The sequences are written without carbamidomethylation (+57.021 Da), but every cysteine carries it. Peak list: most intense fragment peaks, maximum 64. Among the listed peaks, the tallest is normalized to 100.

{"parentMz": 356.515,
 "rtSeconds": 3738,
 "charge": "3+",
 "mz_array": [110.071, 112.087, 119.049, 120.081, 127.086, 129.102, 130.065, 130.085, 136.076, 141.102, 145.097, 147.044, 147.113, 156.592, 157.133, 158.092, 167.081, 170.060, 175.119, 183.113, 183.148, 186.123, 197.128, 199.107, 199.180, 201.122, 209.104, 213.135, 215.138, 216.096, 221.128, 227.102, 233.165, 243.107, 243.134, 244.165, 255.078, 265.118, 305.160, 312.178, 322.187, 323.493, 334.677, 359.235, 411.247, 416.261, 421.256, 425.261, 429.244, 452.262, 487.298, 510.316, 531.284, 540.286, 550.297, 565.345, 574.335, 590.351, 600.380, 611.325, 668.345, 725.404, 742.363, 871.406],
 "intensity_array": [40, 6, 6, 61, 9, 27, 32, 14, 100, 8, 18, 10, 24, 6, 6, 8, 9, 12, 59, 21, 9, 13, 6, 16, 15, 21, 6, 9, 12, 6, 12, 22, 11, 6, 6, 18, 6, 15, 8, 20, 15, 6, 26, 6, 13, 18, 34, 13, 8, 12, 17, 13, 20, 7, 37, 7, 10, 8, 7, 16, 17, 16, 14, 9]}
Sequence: VPEMADLHR (confidence 99%)
Modifications: none
Chemical formula: C45H74N14O14S
Calculated monoisotopic mass: 1066.5230 Da
Matched intensity: 21%
Backbone bonds with an ion: 8 of 8
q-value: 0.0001
Fragment matches: immonium H (110.071), immonium R-NH3 (112.087), y2^2 (156.592), y1-NH3 (158.092), y1 (175.119), b2 (197.128), y3^2 (213.135), y2 (312.178), y8^3 (323.493), y3 (425.261), y4 (540.286), y5 (611.325), y6 (742.363), y7 (871.406)

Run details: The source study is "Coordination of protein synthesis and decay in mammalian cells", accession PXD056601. Taxonomy: Mus musculus. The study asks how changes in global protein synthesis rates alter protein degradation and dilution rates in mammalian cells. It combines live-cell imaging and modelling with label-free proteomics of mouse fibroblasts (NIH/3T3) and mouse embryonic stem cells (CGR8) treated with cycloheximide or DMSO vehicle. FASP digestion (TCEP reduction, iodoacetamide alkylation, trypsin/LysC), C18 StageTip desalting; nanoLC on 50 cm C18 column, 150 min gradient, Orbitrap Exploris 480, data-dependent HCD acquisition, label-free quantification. The proteins had been digested by trypsin. MS2 spectra: HCD, acquired on Orbitrap Exploris 480.